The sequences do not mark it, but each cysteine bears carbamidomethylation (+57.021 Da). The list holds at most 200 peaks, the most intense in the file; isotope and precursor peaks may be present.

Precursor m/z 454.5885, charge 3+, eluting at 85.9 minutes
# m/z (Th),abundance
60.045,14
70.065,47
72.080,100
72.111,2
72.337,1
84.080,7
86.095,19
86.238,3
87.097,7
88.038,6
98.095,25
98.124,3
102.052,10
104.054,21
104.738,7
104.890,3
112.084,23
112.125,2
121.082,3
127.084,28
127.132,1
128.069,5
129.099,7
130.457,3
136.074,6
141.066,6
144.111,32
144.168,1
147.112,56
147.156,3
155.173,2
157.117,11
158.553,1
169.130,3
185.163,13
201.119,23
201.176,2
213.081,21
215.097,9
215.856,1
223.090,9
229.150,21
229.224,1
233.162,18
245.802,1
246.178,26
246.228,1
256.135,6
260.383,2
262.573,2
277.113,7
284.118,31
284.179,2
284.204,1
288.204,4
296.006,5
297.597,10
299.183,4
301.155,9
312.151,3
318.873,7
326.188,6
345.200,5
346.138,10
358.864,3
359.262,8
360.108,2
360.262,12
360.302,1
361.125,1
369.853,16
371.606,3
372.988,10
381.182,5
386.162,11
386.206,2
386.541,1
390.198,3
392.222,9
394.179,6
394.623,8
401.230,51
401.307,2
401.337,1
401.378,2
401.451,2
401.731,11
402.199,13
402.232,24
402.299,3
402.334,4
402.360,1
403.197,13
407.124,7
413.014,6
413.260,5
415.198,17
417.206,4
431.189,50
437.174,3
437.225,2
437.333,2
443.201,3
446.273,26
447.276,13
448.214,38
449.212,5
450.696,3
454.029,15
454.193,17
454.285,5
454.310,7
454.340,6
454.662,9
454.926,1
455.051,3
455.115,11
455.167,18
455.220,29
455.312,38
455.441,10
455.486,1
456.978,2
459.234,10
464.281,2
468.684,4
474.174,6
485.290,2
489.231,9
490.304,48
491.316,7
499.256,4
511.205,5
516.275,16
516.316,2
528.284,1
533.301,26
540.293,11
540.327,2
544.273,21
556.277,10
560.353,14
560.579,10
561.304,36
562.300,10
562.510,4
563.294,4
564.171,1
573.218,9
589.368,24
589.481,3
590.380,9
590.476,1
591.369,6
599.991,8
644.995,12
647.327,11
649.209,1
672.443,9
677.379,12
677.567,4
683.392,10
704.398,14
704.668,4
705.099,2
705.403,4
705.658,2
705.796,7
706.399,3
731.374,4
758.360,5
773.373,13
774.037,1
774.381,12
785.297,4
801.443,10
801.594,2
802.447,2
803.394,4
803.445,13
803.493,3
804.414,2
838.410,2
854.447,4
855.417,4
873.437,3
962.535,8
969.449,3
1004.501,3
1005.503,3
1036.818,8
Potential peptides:
#1 [Carbamyl]-KEFLPDVMIVK (confidence 0.80)
#2 K[Carbamyl]EFLPDVMIVK (confidence 0.10)
Neutral mass: 1360.744 Da
Fragment annotation for the leading candidate:
70.07 immonium P
72.08 immonium V
84.08 immonium K-NH3
86.10 immonium L/I
88.04 immonium D
104.05 immonium M
144.11 a1
147.11 y1
229.15 y2-NH3
246.18 y2
284.12 b2-NH3
301.16 b2
312.15 int(PDV)
346.14 int(DVM)
359.26 y3
390.20 int(EFL)
392.22 y7-H2O^2+
401.23 y7^2+
431.19 b3-NH3
448.21 b3
490.30 y4
533.30 a4
544.27 b4-NH3
556.28 int(PDVMI)
561.30 b4
589.37 y5
704.40 y6
705.40 y6 M+1
773.37 b6
774.38 b6 M+1
801.44 y7
802.45 y7 M+1
854.45 b7-H2O
855.42 b7-NH3

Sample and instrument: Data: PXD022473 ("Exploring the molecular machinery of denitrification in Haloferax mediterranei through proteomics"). The origin of the sample is Haloferax mediterranei ATCC 33500. The study characterises the membrane proteome of the haloarchaeon Haloferax mediterranei grown anaerobically with nitrate (denitrifying conditions). Membranes were solubilised with Triton X-100 into micelles, which were enriched for denitrification enzymes by two anion-exchange chromatography steps, and the crude extract and eluates were analysed by LC-MS/MS. The sample: strain: R-4 (ATCC 33500); material: membrane fraction (detergent micelles); genotype: wild type; treatment: anaerobic with 50 mM nitrate (denitrifying); time: 6 days anaerobic incubation; medium: 20% salt water with 0.5% yeast extract; extract: Triton X-100 solubilised membrane proteins; method: reversed-phase peptide LC, positive ESI QTOF, Auto MS/MS. Protein digestion was performed with trypsin. Frag. method: CID.